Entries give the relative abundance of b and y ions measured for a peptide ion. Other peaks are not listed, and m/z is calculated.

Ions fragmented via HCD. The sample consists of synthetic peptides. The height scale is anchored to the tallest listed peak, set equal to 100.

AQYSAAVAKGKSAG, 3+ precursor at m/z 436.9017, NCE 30
147.08	8	y2
200.10	91	b2
234.11	8	y3
274.16	3	y6++
309.68	9	y7++
359.22	10	y8++
362.20	5	y4
363.17	2	b3
394.73	32	y9++
419.22	39	y5
430.25	49	y10++
473.77	94	y11++
547.32	38	y6
555.30	100	y12++
618.36	85	y7
717.43	50	y8
788.46	36	y9
859.50	26	y10
946.53	17	y11

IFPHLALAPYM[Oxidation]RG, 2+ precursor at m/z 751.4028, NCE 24
261.16	5	b2
495.27	5	b4
572.80	8	y10++
608.36	10	b5
621.33	100	y11++
639.29	16	y5
679.39	5	b6
694.86	9	y12++
710.33	11	y6
713.89	1	b12++
792.48	7	b7
823.41	8	y7
863.51	7	b8
894.45	18	y8
1007.53	10	y9
1144.59	3	y10
1241.65	5	y11

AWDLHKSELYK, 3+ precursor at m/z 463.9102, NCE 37
147.11	100	y1
258.12	35	b2
310.18	79	y2
312.15	3	b5++
320.17	4	y5++
373.15	11	b3
423.26	23	y3
452.75	83	y7++
509.29	19	y8++
566.80	28	y9++
639.33	63	y5
659.84	10	y10++
751.39	2	b6
767.43	67	y6
838.42	1	b7
904.49	21	y7
1017.57	4	y8
1132.60	5	y9

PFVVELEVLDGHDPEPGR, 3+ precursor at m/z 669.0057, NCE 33
175.12	24	y1
245.13	87	b2
329.19	35	y3
344.20	44	b3
432.70	8	y8++
443.27	10	b4
546.76	7	y10++
555.29	100	y5
572.31	11	b5
596.29	42	y11++
660.81	30	y12++
670.32	18	y6
717.35	21	y13++
781.88	24	y14++
831.41	33	y15++
864.40	16	y8
880.94	28	y16++
954.48	8	y17++
979.42	21	y9
1092.51	11	y10
1191.58	65	y11

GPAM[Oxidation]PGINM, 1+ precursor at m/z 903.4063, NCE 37
155.08	100	b2
226.12	83	b3
264.10	30	y2
373.15	26	b4
531.26	51	y5

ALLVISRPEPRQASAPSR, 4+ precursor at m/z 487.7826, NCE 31
175.12	3	y1
185.13	13	b2
298.21	4	b3
359.20	1	y3
451.24	1	y12+++
480.26	5	y13+++
485.26	36	y9++
517.95	28	y14+++
550.97	45	y15+++
588.67	100	y16+++
592.00	1	b17+++
598.31	4	y11++
626.36	7	y17+++
716.37	1	y7
795.46	7	b15++

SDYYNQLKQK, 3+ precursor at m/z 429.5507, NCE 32
147.11	82	y1
203.07	71	b2
258.68	2	y4++
275.17	41	y2
322.71	2	y5++
366.13	7	b3
379.73	33	y6++
403.27	56	y3
461.26	69	y7++
516.35	50	y4
542.79	42	y8++
600.31	15	y9++
644.41	27	y5
758.45	100	y6
921.52	44	y7

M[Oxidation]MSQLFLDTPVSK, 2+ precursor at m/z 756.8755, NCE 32
147.11	8	y1
234.14	36	y2
279.08	74	b2
333.21	4	y3
366.12	21	b3
430.27	100	y4
494.17	12	b4
531.31	49	y5
607.26	13	b5
646.34	34	y6
754.33	4	b6
759.42	44	y7
867.41	1	b7
906.49	68	y8
982.44	2	b8
1019.58	40	y9
1147.64	14	y10
1234.67	41	y11
1365.71	6	y12

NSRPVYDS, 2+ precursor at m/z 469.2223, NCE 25
106.05	56	y1
202.08	4	b2
221.08	69	y2
358.18	32	b3
359.19	5	b6++
384.14	13	y3
416.70	14	b7++
554.30	100	b5
580.26	10	y5
717.37	100	b6
736.36	15	y6
823.39	15	y7
832.39	92	b7

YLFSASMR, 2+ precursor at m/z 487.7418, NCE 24
175.12	1	y1
277.15	30	b2
306.16	1	y2
349.67	5	y6++
393.19	4	y3
406.21	1	y7++
424.22	2	b3
464.23	8	y4
511.26	1	b4
551.26	27	y5
582.29	1	b5
698.33	100	y6
811.41	8	y7

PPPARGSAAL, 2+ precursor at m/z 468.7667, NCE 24
132.10	2	y1
195.11	9	b2
203.14	1	y2
292.17	1	b3
332.18	1	b7++
363.20	1	b4
367.70	1	b8++
371.71	12	y8++
403.22	7	b9++
420.24	100	y9++
519.30	1	b5
574.33	1	y6
645.37	1	y7
734.39	1	b8
742.42	44	y8
805.43	2	b9
839.47	21	y9

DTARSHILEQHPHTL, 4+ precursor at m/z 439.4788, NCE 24
132.10	91	y1
217.08	28	b2
233.15	50	y2
334.66	58	b6++
366.69	27	y6++
391.20	49	b7++
430.22	83	b11+++
447.74	22	b8++
467.26	53	y4
487.76	44	y8++
508.26	83	b13+++
512.26	64	b9++
513.61	100	y13+++
541.94	53	b14+++
544.30	60	y9++
547.29	29	y14+++
576.29	46	b10++
668.31	55	b6